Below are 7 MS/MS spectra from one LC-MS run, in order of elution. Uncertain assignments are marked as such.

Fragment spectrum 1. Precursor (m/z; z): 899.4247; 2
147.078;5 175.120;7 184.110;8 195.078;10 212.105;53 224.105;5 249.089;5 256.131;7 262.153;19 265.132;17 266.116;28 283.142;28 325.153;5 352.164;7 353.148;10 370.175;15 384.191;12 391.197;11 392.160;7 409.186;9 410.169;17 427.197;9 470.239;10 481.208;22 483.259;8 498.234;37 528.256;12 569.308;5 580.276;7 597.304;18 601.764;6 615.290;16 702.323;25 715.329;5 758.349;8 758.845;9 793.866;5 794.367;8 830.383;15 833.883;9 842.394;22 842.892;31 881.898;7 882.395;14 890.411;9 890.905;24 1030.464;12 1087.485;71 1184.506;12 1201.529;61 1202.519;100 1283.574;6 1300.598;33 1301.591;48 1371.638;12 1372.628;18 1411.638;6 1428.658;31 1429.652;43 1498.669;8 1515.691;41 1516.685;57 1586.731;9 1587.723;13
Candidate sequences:
1. NPASGAVNGEAQSSHESR [fairly confident]
Chemical formula: C70H112N26O30 | Observed mass: 1796.835 Da | Order not fixed by the main ion series: E10-A11
What each peak is:
- y10+, 1087.485
- y11+, 1201.529
- y15+ 13C, 1516.685
- b2+, 212.105
- y12+ 13C, 1301.591
- y14+ 13C, 1429.652
- y15+, 1515.691
- b6+, 498.234
- y12+, 1300.598
- y14+, 1428.658
- y17++ 13C, 842.892
- b3+, 283.142
- b3-NH3+, 266.116
- y6+, 702.323
- prec-NH3++, 890.905
- y17++, 842.394
- b6-NH3+, 481.208
- y2+, 262.153
- b7+, 597.304
- b3-H2O+, 265.132
- b5-NH3+, 410.169
- y5+, 615.290
- y7+, 830.383
- b4+, 370.175
- y16+ 13C, 1587.723
- y13+, 1371.638
- y4+, 528.256
- y9+, 1030.464
- y11-NH3+, 1184.506
- int. PASGA, 384.191
- y3+, 391.197
- a6+, 470.239
- b2-NH3+, 195.078
- b4-NH3+, 353.148
- y17-NH3++, 833.883
- prec-H2O++, 890.411
- y16+, 1586.731
- b5-H2O+, 409.186
- y15++ 13C, 758.845
- b5+, 427.197
- a2+, 184.110
- y15-NH3+, 1498.669
- y15++, 758.349
- y16++ 13C, 794.367
- int. PASGAV, 483.259
- y1+, 175.120
- b7-NH3+, 580.276
- b4-H2O+, 352.164
- int. PAS, 256.131
- y12-NH3+, 1283.574
- y14-NH3+, 1411.638
- a7+, 569.308
- y16++, 793.866

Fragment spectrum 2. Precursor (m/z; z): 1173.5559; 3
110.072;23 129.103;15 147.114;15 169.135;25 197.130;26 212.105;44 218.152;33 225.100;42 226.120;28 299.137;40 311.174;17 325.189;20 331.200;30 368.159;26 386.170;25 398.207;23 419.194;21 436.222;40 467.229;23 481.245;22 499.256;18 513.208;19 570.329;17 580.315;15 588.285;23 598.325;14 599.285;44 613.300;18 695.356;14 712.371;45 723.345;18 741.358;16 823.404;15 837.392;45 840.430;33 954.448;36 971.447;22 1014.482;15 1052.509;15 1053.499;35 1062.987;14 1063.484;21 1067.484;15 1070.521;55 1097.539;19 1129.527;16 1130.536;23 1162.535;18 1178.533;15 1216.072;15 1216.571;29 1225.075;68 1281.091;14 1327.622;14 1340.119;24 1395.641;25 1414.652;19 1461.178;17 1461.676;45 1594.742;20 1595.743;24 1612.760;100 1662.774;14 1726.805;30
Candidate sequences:
1. VPNSSLNQTEPQVSSSHNPTSTEEQQLYW(+31.99)AK [fairly confident]
Chemical formula: C149H228N42O57 | Observed mass: 3517.646 Da | Order not fixed by the main ion series: V1-P2, S5-L6, T9-E10, P11-V13, S14-H17, P19-T20, T22-E23, E24-Q25, Q26-L27
What each peak is:
- y13+, 1612.760
- y21++, 1225.075
- b10+, 1070.521
- y25++ 13C, 1461.676
- b7+, 712.371
- y4+, 599.285
- int. PN, 212.105
- int. SH, 225.100
- y3+, 436.222
- int. PNS, 299.137
- b10-NH3+, 1053.499
- y2+, 218.152
- b8+, 840.430
- y14+, 1726.805
- y21-NH3++, 1216.571
- int. PQ, 226.120
- b2+, 197.130
- int. EQQ-H2O, 368.159
- int. EQQ, 386.170
- b26-NH3++, 1395.641
- a2+, 169.135
- b25++, 1340.119
- y13-NH3+, 1595.743
- b4+, 398.207
- immonium H, 110.072
- b5-H2O+, 467.229
- y3-NH3+, 419.194
- y18++ 13C, 1063.484
- y13-H2O+, 1594.742
- int. PQV, 325.189
- y8+, 1097.539
- y11+, 1414.652
- int. EQQL, 499.256
- int. PNSSLN, 613.300
- b3+, 311.174
- y25++, 1461.178
- a6+, 570.329
- y1+, 147.114
- b8-NH3+, 823.404
- b6-H2O+, 580.315
- y1-H2O+, 129.103
- b10-H2O+, 1052.509
- y21-H2O++, 1216.072
- b6+, 598.325
- y22-NH3++, 1281.091
- y18++, 1062.987
- y10+, 1327.622

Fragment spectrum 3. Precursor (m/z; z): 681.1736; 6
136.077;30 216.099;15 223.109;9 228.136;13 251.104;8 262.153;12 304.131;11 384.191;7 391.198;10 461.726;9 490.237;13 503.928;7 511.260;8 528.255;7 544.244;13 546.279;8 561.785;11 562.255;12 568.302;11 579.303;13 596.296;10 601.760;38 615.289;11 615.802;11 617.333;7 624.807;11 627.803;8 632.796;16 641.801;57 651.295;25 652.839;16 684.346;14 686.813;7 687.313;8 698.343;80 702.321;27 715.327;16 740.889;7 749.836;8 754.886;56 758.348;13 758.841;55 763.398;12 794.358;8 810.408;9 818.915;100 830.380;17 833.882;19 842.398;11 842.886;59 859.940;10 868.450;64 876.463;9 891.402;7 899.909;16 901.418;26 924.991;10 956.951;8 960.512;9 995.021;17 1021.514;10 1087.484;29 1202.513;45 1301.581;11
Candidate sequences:
1. QRLEEEHVTC(+57.02)LLQVLASYINPASGAVN(+0.98)GEAQSSHESR at M+1 [fairly confident]
Chemical formula: C171H274N52O62S | Observed mass: 4080.998 Da (M+1 peak) | Order not fixed by the main ion series: Q1-H7, S17-I19, G28-E29, S36-R37
What each peak is:
- b13++, 818.915
- b11++, 698.343
- b14++, 868.450
- y17++, 842.886
- b10++, 641.801
- b12++, 754.886
- y15++, 758.841
- y11+, 1202.513
- y11++, 601.760
- immonium Y, 136.077
- y10+, 1087.484
- y6+, 702.321
- y8+, 901.418
- y12++, 651.295
- y17-H2O++, 833.882
- y7+, 830.380
- b17-H2O++, 995.021
- y14++, 715.327
- y18++, 899.909
- b10-H2O++, 632.796
- int. QS, 216.099
- y10++, 544.244
- b14+++, 579.303
- int. QV, 228.136
- y17+++, 562.255
- y2+, 262.153
- b9++, 561.785
- y12+, 1301.581
- y5+, 615.289
- y3+, 391.198
- b8+, 1021.514
- b15++, 924.991
- b14-NH3++, 859.940
- b13-NH3++, 810.408
- b7++, 461.726
- int. SY-CO, 223.109
- b16++, 960.512
- b8++, 511.260
- b13+++, 546.279
- y15-H2O++, 749.836
- int. SY, 251.104
- y16++, 794.358
- y13++ 13C, 687.313
- y13++, 686.813
- y4+, 528.255
- b6-H2O++, 384.191
- y18-NH3++, 891.402

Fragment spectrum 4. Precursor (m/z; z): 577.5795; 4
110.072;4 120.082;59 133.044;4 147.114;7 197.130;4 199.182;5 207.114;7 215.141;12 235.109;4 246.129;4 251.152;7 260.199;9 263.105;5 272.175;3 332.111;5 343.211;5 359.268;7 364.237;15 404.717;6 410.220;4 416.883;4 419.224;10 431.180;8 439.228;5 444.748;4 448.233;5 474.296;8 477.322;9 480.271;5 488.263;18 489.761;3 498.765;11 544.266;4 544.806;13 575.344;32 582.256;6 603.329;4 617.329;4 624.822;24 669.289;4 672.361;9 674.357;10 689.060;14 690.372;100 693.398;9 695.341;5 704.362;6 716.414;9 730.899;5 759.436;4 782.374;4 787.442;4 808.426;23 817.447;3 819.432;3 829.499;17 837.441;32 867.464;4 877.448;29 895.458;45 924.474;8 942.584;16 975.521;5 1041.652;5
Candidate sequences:
1. EIGALHLILVC(+57.02)LSALSHHAPR [confident]
Chemical formula: C103H171N31O27S | Observed mass: 2306.289 Da | Order not fixed by the main ion series: E1-I2, G3-L7, P20-R21
What each peak is:
- y11++, 624.822
- y9++, 488.263
- b8-H2O+, 829.499
- b9-H2O+, 942.584
- int. LHL, 364.237
- y19+++, 689.060
- y10++, 544.806
- a2+, 215.141
- y12++, 674.357
- int. LHLI, 477.322
- b7-H2O+, 716.414
- y6+, 704.362
- y13++, 730.899
- y9+, 975.521
- b10-H2O+, 1041.652
- y4+, 480.271
- y3+, 343.211
- y8++, 444.748
- immonium C(cam), 133.044
- immonium H, 110.072
- y11+++, 416.883
- b6-H2O+, 603.329
- y14++, 787.442
- y5+, 617.329
- y2+, 272.175
- y7+, 817.447

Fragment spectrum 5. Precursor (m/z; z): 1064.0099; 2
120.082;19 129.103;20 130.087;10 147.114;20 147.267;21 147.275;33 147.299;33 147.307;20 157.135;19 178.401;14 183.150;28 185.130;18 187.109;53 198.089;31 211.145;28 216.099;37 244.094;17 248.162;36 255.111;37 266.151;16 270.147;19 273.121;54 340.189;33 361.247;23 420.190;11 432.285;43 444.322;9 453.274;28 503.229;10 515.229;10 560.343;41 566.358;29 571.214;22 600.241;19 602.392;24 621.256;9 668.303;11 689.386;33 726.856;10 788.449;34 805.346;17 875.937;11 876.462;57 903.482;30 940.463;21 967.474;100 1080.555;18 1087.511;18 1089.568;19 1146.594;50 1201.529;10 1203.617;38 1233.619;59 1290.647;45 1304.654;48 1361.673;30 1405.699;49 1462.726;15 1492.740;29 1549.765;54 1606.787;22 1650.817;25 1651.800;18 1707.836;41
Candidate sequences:
1. (+57.02)-GTGFGTGSTASGWDVEQALTK [leaning]
Observed mass: 2126.005 Da
What each peak is:
- y11+, 1233.619
- y15+, 1549.765
- b3+, 273.121
- y10+, 1146.594
- y13+, 1405.699
- y12+, 1304.654
- y4+, 432.285
- y5+, 560.343
- y17+, 1707.836
- b3-H2O+, 255.111
- b2+, 216.099
- y2+, 248.162
- y7+, 788.449
- y6+, 689.386
- b2-H2O+, 198.089
- y8+, 903.482
- y14+, 1492.740
- y16+, 1650.817
- y3+, 361.247
- y1-H2O+, 129.103
- y1+, 147.114
- immonium F, 120.082
- int. AL-CO, 157.135
- y9+, 1089.568
- int. AL, 185.130
- b9-H2O+, 805.346
- b4+, 420.190
- y1-NH3+, 130.087

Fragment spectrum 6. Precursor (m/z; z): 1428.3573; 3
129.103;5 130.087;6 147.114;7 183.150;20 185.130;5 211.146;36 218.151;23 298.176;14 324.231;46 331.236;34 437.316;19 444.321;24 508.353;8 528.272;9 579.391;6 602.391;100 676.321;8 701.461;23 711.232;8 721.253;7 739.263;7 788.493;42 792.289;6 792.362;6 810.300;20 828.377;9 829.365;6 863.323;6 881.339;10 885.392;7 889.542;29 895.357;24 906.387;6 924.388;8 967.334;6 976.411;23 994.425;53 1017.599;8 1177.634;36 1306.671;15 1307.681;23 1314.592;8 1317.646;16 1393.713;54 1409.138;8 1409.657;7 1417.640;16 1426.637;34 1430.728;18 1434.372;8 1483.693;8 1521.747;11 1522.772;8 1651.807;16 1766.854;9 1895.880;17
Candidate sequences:
1. AIASC(+57.02)TC(+57.02)MVPLLLPLSTEN(+0.98)GEEEDEQSEC(+57.02)QTSVGTLLAK at M+1 [tentative]
2. AIASC(+57.02)TC(+57.02)MVPLLLPLSTENGEEEDEQ(+0.98)SEC(+57.02)QTSVGTLLAK at M+1 [doubtful]
3. AIASC(+57.02)TC(+57.02)MVPLLLPLSTENGEEEDEQSEC(+57.02)QTSVGTLLAK at M+2 [doubtful]
A deamidated peptide is hard to tell from a heavier isotope of the unmodified one.
Observed mass: 4282.050 Da (M+1 peak)
What each peak is under the best match:
- y6+, 602.391
- y13+, 1393.713
- b9+, 994.425
- int. PLL, 324.231
- y8+, 788.493
- int. PL, 211.146
- y11+, 1177.634
- y3+, 331.236
- y26++, 1426.637
- y9+, 889.542
- b8+, 895.357
- y4+, 444.321
- y2+, 218.151
- b9-H2O+, 976.411
- y7+, 701.461
- y12+ 13C, 1307.681
- int. PL-CO, 183.150
- int. PLLL, 437.316
- b13+, 1430.728
- b12+, 1317.646
- y26-H2O++, 1417.640
- y12+, 1306.671
- int. PLS, 298.176
- int. PLSTE, 528.272
- y10+, 1017.599
- y1+, 147.114
- y1-NH3+, 130.087
- b2+, 185.130
- y1-H2O+, 129.103

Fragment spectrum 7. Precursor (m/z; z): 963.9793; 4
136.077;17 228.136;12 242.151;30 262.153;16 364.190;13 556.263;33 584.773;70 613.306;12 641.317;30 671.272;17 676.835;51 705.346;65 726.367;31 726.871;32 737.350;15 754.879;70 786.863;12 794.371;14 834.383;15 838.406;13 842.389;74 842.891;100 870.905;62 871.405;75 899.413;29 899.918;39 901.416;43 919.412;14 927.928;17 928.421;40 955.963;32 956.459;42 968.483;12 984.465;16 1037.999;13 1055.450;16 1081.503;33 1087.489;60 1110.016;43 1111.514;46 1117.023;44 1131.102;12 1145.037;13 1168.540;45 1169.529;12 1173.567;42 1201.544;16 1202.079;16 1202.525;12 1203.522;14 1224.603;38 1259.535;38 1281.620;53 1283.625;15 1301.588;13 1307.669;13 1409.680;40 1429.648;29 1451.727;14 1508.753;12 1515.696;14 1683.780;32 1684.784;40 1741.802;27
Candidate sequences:
1. LEEEH(+57.02)VTC(+57.02)LLQVLASYINPASGAVNGEAQSSHESR [doubtful]
2. LE(+57.02)EEHVTC(+57.02)LLQVLASYINPASGAVNGEAQSSHESR [doubtful]
3. LEE(+57.02)EHVTC(+57.02)LLQVLASYINPASGAVNGEAQSSHESR [doubtful]
4. LEEE(+57.02)HVTC(+57.02)LLQVLASYINPASGAVNGEAQSSHESR [doubtful]
Positional isomers that this scan does not fully resolve.
Observed mass: 3851.888 Da
What each peak is under the best match:
- y17++ 13C, 842.891
- y17++, 842.389
- b9++, 584.773
- b12++, 754.879
- b11++, 705.346
- y10+, 1087.489
- b10+, 1281.620
- b9+, 1168.540
- y8+, 901.416
- y19++ 13C, 956.459
- b11+, 1409.680
- y17+ 13C, 1684.784
- y18++ 13C, 899.918
- y19++, 955.963
- y17+, 1683.780
- b10++, 641.317
- y18++, 899.413
- immonium Y, 136.077
- y11+, 1201.544
- b8+, 1055.450
- y2+, 262.153
- b6+, 794.371
- y15+, 1515.696
- int. SYI, 364.190
- b12+, 1508.753
- int. GAV, 228.136

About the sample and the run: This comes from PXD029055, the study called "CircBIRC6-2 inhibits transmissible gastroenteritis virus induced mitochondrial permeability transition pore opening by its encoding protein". Organism of origin: Sus scrofa domesticus. Porcine IPEC-J2 cells overexpressing Flag-tagged BIRC6-236aa were infected with the virus. Lysates were immunoprecipitated with anti-Flag or control IgG in two replicates to identify interacting proteins, and one run analysed BIRC6-236aa peptides. Experimental condition: strain: IPEC-J2; material: cells; genotype: overexpression of Flag-BIRC6-236aa; treatment: TGEV infection; dose: 1 MOI; time: 12 h after infection. Digest: trypsin. MS instrument: Orbitrap Fusion Lumos | fragmentation: HCD.